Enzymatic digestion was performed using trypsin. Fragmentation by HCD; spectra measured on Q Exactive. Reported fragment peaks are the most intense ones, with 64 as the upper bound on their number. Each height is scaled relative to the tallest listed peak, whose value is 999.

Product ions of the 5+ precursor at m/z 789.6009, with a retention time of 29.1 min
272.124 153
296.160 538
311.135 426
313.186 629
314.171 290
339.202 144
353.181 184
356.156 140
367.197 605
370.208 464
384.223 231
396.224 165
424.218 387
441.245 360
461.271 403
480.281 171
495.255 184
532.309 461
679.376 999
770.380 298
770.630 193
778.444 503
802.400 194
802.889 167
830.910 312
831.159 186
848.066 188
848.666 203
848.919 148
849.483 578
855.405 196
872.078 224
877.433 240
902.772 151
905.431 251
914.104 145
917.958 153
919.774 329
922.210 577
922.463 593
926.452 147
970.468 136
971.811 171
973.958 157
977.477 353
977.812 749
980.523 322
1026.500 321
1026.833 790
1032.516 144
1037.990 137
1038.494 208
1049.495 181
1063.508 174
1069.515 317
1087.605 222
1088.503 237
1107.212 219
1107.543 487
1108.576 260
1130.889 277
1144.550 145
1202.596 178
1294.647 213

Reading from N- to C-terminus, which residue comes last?
K = lysine.

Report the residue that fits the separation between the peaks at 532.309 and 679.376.
Peak-to-peak difference 147.067; matches phenylalanine (F), residue mass 147.068.

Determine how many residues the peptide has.
It has 37 residues.

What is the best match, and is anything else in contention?
LQQALALEFGVQQDKVTGAHTYGGHGEQMAVFASQVK
Posterior probability: 99%
Close rivals: nothing close

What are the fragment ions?
* 461.271 = y4
* 532.309 = y5
* 679.376 = y6
* 778.444 = y7
* 849.483 = y8
* 980.523 = y9
* 1108.576 = y10
* 1294.647 = y12
* 905.431 = y17++
* 973.958 = y18++
* 1037.990 = y20++
* 977.477 = y28+++
* 1026.500 = y29+++
* 1069.515 = y30+++
* 1107.212 = y31+++
* 1130.889 = y32+++
* 370.208 = b3
* 441.245 = b4
* 353.181 = b3-NH3
* 424.218 = b4-NH3
* 296.160 = ALE-H2O internal
* 313.186 = QAL internal
* 314.171 = ALE internal
* 384.223 = QALA internal
* 977.812 = y28+++ isotope
* 1026.833 = y29+++ isotope
* 1038.494 = y20++ isotope
* 1107.543 = y31+++ isotope

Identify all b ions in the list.
b3 and b4.

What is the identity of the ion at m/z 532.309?
The m/z 532.309 peak is y5, meaning the last 5 residues (ASQVK), charge 1+.

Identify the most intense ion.
The ion y6 accounts for m/z 679.376: the last 6 residues (FASQVK), charge 1+.